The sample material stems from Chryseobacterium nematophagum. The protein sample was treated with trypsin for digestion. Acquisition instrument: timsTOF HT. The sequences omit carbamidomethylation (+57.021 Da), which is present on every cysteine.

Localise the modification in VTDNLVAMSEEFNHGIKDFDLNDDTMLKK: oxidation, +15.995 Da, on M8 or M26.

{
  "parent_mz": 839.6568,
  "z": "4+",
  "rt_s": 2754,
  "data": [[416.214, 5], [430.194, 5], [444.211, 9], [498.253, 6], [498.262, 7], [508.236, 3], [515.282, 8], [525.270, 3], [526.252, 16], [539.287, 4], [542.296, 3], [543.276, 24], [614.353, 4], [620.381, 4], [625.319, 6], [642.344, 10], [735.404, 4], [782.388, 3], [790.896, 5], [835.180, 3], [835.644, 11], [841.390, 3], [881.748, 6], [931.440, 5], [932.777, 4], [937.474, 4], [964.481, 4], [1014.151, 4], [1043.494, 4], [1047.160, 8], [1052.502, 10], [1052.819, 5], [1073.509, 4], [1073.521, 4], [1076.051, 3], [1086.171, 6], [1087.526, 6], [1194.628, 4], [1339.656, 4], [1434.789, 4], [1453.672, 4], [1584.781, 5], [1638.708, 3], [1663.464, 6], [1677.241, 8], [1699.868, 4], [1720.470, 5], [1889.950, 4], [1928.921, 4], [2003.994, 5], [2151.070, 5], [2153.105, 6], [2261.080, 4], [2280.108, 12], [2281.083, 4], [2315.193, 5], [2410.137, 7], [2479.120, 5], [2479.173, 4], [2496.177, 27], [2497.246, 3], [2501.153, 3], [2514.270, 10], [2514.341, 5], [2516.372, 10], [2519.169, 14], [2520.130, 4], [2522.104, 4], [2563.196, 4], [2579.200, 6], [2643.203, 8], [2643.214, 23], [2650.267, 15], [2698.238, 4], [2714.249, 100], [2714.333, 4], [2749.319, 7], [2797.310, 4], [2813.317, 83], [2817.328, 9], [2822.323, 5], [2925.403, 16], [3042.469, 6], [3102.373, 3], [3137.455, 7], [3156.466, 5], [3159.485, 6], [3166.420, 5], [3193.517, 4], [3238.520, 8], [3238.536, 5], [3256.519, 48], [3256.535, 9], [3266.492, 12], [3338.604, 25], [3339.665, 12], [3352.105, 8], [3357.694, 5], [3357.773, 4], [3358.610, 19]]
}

M8 bears the modification, and the peptide is VTDNLVAM(ox)SEEFNHGIKDFDLNDDTMLKK. The site that agrees with y(17) at 2003.994, y(19) at 2280.108 and y(21) at 2496.177 is M8 and not M26.

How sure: confident, 99%
Ions assigned: 620.381 = y(5), 735.404 = y(6), 964.481 = y(8), 539.287 = y(9)++, 1339.656 = y(11), 1889.950 = y(16), 2003.994 = y(17), 2151.070 = y(18), 1076.051 = y(18)++, 2280.108 = y(19), 2496.177 = y(21), 2643.203 = y(22), 881.748 = y(22)+++, 2714.249 = y(23), 2813.317 = y(24), 1014.151 = y(26)+++, 1052.502 = y(27)+++, 3256.519 = y(28), 1086.171 = y(28)+++, 430.194 = b(4), 543.276 = b(5), 642.344 = b(6), 2479.120 = y(21)-NH3, 2579.200 = y(22)-CH4SO, 2650.267 = y(23)-CH4SO, 2749.319 = y(24)-CH4SO, 3137.455 = y(27)-H2O, 3238.520 = y(28)-H2O, 525.270 = b(5)-H2O, 526.252 = b(5)-NH3, 625.319 = b(6)-NH3, 1073.509 = b(19)-H2O++, 515.282 = a(5), 614.353 = a(6), 444.211 = TDNL internal